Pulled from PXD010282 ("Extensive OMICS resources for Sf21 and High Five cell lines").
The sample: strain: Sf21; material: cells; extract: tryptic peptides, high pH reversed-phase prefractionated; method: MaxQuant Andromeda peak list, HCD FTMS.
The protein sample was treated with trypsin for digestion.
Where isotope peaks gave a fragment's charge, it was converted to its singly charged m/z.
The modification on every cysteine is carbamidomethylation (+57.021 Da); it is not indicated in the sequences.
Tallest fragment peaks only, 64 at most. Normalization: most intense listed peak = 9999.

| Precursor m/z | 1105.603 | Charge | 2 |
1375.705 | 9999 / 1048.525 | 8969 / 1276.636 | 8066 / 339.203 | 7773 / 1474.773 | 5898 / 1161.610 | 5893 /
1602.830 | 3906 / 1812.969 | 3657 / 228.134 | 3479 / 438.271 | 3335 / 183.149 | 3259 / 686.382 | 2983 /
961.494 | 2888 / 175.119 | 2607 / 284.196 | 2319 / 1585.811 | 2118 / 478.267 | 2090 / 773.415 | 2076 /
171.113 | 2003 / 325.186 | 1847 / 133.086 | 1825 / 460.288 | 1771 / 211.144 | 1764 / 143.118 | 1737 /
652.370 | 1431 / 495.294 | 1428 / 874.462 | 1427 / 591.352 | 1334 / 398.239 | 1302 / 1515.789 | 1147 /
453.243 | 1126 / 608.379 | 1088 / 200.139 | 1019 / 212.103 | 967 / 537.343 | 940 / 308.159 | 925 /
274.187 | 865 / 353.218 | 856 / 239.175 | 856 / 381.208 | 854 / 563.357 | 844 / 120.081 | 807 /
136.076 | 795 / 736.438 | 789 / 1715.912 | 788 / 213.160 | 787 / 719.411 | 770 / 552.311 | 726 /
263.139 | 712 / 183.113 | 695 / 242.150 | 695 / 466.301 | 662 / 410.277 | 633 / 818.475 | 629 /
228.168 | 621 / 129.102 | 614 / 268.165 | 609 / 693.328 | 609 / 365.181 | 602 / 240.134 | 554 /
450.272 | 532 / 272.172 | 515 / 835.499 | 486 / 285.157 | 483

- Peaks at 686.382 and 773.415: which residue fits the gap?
  The two peaks differ by 87.033; this matches serine (S), residue mass 87.032.

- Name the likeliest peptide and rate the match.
  GLLNPIQVVDISSTSPESVVR [99%]

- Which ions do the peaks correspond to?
  1375.71 is y13, 1048.53 is y10, 1276.64 is y12, 339.20 is int. PIQ, 1474.77 is y14, 1161.61 is y11, 1602.83 is y15, 1812.97 is y17, 228.13 is int. LN, 438.27 is int. LLNP, 183.15 is int. PI-CO, 686.38 is y6, 961.49 is y9, 175.12 is y1, 284.20 is b3, 1585.81 is y15-NH3, 478.27 is b5-NH3, 773.42 is y7, 171.11 is b2, 325.19 is int. LNP, 460.29 is y4, 211.14 is int. PI, 143.12 is a2, 652.37 is int. PIQVVD, 495.29 is b5, 874.46 is y8, 591.35 is b6-NH3, 398.24 is b4, 453.24 is int. NPIQ, 608.38 is b6, 200.14 is int. LN-CO, 212.10 is int. NP, 537.34 is int. PIQVV, 274.19 is y2, 736.44 is b7, 1715.91 is y16, 719.41 is b7-NH3, 242.15 is int. IQ, 818.48 is b8-NH3, 835.50 is b8

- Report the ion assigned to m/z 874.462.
  m/z 874.462 is assigned as y8, that is, the last 8 residues (TSPESVVR), charge 1+.

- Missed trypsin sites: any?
  The peptide contains none.

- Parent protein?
  Diacylglycerol kinase (SFRICE_020505, A0A2H1V771, Spodoptera frugiperda), residues 374 to 394; the same sequence is also encoded elsewhere (other genes: 2).

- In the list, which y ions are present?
  y1, y2, y4, y6, y7, y8, y9, y10, y11, y12, y13, y14, y15, y16 and y17.